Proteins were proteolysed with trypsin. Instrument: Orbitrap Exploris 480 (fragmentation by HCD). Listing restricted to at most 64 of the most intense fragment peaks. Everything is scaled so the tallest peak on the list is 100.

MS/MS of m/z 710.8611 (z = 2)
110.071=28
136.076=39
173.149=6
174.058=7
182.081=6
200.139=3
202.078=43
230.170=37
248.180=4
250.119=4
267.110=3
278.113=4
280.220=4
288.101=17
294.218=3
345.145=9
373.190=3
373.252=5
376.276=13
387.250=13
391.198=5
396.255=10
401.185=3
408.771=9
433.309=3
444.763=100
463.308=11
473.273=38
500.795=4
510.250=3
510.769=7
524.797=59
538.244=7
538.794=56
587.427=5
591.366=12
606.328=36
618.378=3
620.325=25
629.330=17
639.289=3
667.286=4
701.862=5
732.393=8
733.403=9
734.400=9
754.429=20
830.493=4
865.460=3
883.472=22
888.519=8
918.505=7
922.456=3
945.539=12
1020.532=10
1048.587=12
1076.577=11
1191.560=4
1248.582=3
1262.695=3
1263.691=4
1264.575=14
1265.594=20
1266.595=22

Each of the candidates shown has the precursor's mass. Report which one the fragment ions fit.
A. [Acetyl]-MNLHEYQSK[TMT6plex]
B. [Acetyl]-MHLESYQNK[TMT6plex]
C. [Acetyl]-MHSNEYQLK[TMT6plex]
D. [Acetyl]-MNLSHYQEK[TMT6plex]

A
b and y ions matched to peaks: 12 for A, 3 for B, 2 for C and 6 for D.

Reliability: 99%
Fragment matches: 376.276 is y1+, 463.308 is y2+, 591.366 is y3+, 754.429 is y4+, 883.472 is y5+, 1020.532 is y6+, 510.769 is y6++, 174.058 is b1+, 288.101 is b2+, 401.185 is b3+, 538.244 is b4+, 667.286 is b5+, 865.460 is y5-H2O+, 373.190 is a3+, 510.250 is a4+, 639.289 is a5+, 110.071 is imm. H, 136.076 is imm. Y, 230.170 is tag ion